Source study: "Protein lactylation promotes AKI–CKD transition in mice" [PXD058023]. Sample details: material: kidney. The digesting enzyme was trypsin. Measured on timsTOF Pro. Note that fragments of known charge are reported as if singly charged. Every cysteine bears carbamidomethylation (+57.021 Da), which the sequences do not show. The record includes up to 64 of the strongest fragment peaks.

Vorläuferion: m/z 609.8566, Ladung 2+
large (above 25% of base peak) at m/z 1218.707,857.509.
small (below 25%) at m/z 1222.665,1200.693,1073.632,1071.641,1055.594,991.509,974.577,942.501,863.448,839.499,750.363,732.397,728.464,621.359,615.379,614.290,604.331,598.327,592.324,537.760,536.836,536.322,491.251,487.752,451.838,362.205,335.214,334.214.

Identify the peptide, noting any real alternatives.
FK[hydroxyisobutyryl]EIQNLIK
P(correct): 90%

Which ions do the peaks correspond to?
334.214 = a2; 362.205 = b2; 491.251 = b3; 536.322 = y8²⁺; 604.331 = b4; 615.379 = y5; 728.464 = y6; 732.397 = b5; 839.499 = y7-H2O; 857.509 = y7; 942.501 = b7-NH3; 1071.641 = y8; 1218.707 = precursor

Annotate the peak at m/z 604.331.
Assignment for m/z 604.331: b4, i.e. the first 4 residues (FKEI), charge 1+.